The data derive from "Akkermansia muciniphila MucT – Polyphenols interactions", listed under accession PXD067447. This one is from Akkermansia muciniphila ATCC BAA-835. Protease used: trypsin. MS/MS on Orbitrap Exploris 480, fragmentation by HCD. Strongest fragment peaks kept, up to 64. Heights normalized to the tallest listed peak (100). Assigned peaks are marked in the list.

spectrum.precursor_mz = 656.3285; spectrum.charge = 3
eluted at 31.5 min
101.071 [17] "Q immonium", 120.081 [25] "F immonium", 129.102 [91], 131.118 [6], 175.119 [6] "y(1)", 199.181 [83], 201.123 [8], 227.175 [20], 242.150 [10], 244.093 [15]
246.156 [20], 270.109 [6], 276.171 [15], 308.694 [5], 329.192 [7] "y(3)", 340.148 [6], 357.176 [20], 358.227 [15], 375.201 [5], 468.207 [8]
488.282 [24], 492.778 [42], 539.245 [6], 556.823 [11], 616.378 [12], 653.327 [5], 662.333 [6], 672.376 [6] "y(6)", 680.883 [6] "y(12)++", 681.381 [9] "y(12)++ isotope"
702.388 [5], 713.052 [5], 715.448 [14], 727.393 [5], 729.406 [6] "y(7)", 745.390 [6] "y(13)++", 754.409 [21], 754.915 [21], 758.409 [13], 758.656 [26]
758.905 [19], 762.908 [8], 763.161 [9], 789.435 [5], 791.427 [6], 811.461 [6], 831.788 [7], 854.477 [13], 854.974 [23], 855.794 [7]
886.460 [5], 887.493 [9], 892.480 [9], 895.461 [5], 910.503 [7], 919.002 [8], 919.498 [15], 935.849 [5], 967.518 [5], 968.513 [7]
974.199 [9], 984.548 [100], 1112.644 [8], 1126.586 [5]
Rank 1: FSGEGEKLDQFGPFVPGR, 0.90
Precursor error: +2.6 ppm
Bonds covered: 6 of 17
Protein's organism: Akkermansia muciniphila
Neutral mass: 1965.964 Da
Order not fixed by the main ion series: F1-G5, K7-F11, P13-V15, P16-G17
Likely co-fragmented peptide: IIQDLQAKIDGNKESLFTFKPGDVKLEAR/5 at m/z 655.56, with b(2) 227.175, y(2) 246.156, y(3) 375.201, y(4) 488.282, y(5) 616.378, y(6) 715.448, y(8) 887.493, y(9) 984.548, y(10) 1112.644